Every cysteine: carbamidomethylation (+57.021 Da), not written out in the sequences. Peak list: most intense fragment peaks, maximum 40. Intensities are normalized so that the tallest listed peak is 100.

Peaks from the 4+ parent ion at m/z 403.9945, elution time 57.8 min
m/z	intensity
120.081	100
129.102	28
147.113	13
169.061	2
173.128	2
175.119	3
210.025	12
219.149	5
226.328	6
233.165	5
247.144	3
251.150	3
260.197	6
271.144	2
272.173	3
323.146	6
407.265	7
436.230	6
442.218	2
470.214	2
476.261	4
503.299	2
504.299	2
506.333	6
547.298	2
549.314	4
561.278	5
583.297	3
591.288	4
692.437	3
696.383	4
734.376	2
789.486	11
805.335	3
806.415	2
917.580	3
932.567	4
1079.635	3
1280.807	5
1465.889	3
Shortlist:
1) FGQHLIKPSVVFLK [0.99]
Chemical formula: C79H125N19O17 | Calculated monoisotopic mass: 1611.9501 Da | Precursor error: -0.7 ppm | Explained intensity: 75% | Cleavages seen: 11 of 13 | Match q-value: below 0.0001 | Protein: Bis(5'-adenosyl)-triphosphatase (Fhit, Q9JIX3) | Residues: 5-18 | Neutral mass: 1611.949 Da
Peak identities:
120.081	100	F immonium
129.102	28	y1-H2O+
147.113	13	y1+
169.061	2	n/a
173.128	2	n/a
175.119	3	n/a
210.025	12	n/a
219.149	5	int(VF-CO)
226.328	6	n/a
233.165	5	n/a
247.144	3	int(VF)
251.150	3	int(HL)
260.197	6	y2+
271.144	2	n/a
272.173	3	n/a
323.146	6	int(GQH)
407.265	7	y3+
436.230	6	int(GQHL)
442.218	2	a4+
470.214	2	b4+
476.261	4	n/a
503.299	2	n/a
504.299	2	n/a
506.333	6	y4+
547.298	2	n/a
549.314	4	n/a
561.278	5	n/a
583.297	3	b5+
591.288	4	n/a
692.437	3	y6+
696.383	4	b6+
734.376	2	n/a
789.486	11	y7+
805.335	3	n/a
806.415	2	n/a
917.580	3	y8+
932.567	4	n/a
1079.635	3	n/a
1280.807	5	y11+
1465.889	3	y13+

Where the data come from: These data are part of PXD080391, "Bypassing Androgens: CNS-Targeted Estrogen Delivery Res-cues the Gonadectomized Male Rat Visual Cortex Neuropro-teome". Taxonomy: Rattus norvegicus. The sample: strain: Brown Norway; material: visual cortex. Digestion: trypsin. Acquisition was done on Orbitrap Exploris 480.